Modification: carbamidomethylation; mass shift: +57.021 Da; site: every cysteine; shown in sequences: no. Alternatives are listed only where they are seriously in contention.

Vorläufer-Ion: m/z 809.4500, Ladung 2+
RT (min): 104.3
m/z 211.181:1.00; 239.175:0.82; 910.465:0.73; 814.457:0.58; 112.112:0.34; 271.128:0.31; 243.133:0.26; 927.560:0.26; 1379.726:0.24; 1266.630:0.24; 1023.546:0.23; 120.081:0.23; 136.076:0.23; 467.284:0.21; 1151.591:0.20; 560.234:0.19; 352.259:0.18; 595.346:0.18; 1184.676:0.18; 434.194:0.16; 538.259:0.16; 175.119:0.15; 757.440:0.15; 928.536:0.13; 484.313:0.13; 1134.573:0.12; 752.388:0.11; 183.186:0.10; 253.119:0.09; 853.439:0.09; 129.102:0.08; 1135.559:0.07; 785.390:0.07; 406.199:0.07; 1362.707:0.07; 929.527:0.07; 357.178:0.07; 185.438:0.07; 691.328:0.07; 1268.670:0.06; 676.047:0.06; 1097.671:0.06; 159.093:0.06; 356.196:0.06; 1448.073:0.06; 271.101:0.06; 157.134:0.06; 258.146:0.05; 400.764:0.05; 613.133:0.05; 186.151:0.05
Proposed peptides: {"[Delta:H(2)C(2)]-VLLDQLGTTISFER": "high"}
Calculated mass: 1616.8774 Da
Error: +5.0 ppm
Intensity explained: 54%
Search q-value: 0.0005
Species: Homo sapiens
Order taken from the database: V1-L2, T9-I10, S11-E13
Explained peaks:
mz,ion
175.119,y1
538.259,y4
752.388,y6
853.439,y7
910.465,y8
1023.546,y9
1151.591,y10
1266.630,y11
1379.726,y12
239.175,b2
352.259,b3
467.284,b4
595.346,b5
1134.573,y10-NH3
1362.707,y12-NH3
211.181,a2
357.178,int. LDQ
120.081,F immonium

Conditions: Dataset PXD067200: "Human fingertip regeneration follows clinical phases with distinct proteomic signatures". Organism(s): Homo sapiens. The peptides result from digestion with trypsin. Run on Q Exactive HF.